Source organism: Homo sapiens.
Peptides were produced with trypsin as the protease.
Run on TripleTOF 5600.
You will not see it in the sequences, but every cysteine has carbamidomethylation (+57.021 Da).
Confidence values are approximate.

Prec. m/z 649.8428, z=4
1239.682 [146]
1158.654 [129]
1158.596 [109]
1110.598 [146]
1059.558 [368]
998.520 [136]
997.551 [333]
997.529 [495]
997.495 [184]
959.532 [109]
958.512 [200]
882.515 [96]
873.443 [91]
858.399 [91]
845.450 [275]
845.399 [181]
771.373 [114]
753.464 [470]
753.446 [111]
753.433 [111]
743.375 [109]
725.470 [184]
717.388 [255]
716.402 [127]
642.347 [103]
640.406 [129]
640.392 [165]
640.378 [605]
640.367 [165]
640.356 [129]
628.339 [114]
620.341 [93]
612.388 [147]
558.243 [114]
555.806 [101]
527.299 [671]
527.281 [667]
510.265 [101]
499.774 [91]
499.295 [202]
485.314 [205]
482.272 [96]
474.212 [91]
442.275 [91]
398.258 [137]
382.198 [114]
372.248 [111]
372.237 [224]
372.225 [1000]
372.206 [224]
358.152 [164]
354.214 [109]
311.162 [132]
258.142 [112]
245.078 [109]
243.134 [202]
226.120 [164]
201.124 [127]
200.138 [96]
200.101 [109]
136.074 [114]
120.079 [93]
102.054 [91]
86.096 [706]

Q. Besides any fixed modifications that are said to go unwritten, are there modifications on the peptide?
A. The answer is no.

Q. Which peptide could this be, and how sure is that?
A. RIQEIIEDLEAQVTLECAIPQK (99%)

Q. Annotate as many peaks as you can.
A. y3 = 372.225; immonium L/I = 86.096; b4 = 527.299; b5 = 640.378; b8 = 997.529; b6 = 753.464; y9 = 1059.558; y4 = 485.314; internal-EI = 243.134; y8 = 958.512; a6 = 725.470; internal-PQ = 226.120; a5 = 612.388; b10 = 1239.682; b9 = 1110.598; b3 = 398.258; internal-VT = 201.124; y2-NH3 = 258.142; y10 = 1158.596; internal-ED = 245.078; y3-H2O = 354.214; b4-NH3 = 510.265; b9^2+ = 555.806; b7 = 882.515; b10^2+ = 620.341

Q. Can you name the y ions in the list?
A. y3, y4, y8, y9 and y10.